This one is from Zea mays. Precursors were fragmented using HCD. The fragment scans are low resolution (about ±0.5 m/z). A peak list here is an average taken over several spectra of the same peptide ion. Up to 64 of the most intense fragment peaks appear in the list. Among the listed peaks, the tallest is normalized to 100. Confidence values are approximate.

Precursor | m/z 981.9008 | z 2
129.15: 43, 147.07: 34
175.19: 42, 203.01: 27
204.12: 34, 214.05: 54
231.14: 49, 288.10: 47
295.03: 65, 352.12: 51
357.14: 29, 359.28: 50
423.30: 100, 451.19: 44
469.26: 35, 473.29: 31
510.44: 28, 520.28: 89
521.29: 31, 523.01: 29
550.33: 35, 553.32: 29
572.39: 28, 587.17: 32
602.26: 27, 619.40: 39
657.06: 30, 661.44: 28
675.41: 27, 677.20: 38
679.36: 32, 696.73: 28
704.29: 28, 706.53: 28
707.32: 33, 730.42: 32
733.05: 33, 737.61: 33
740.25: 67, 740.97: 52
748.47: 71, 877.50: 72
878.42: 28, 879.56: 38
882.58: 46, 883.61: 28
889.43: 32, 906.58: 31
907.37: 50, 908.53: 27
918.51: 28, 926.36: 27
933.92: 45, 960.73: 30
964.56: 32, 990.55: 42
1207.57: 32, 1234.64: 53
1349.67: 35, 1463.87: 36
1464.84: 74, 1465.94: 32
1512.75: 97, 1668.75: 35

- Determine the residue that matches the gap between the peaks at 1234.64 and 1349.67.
  The interval measures 115.03 and matches aspartate (D), residue mass 115.03.

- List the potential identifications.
  1) M(+15.99)M(+15.99)GVYDDEIEEVSDNGK (99%)

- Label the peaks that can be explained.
  y1 (147.07); y2 (204.12); y5 (520.28); y6 (619.40); y7 (748.47); y8 (877.50); y9 (990.55); y11 (1234.64); y12 (1349.67); y12++ (675.41); y13 (1512.75); y15 (1668.75); b2 (295.03); b3 (352.12); b4 (451.19); y1-H2O (129.15); y6-NH3 (602.26); y5 M+1 (521.29); y8 M+1 (878.42)

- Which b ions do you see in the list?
  b2, b3 and b4.

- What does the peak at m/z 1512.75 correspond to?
  The peak at m/z 1512.75 belongs to y13, i.e. the last 13 residues (YDDEIEEVSDNGK), charge 1+.